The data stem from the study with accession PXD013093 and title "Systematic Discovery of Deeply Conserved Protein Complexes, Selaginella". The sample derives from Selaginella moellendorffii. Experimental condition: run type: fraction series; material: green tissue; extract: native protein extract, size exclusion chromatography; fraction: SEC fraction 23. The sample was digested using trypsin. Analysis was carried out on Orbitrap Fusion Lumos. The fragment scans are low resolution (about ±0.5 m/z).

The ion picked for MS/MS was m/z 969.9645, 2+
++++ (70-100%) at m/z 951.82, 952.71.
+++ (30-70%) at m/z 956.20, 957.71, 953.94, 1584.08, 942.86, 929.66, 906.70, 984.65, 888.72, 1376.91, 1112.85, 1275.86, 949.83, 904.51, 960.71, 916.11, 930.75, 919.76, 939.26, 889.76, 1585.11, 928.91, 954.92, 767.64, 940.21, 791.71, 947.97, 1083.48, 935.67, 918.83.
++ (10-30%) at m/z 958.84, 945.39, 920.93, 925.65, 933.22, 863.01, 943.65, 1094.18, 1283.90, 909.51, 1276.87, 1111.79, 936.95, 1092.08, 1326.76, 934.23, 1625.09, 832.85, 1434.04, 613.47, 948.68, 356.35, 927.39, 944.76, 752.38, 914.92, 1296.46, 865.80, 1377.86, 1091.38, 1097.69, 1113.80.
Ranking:
* SQVFTTYQDQQSAVSIH | 0.55
* anything else | 0.45
Precursor neutral mass: 1937.914 Da
Explained peaks:
  1584.08 b14
  984.65 y9
  1376.91 y12
  1112.85 y10
  1275.86 y11
  1585.11 b14 13C
  1276.87 y11 13C
  1326.76 b11
  1625.09 y14
  613.47 y6
  356.35 y3
  1377.86 y12 13C
  1113.80 y10 13C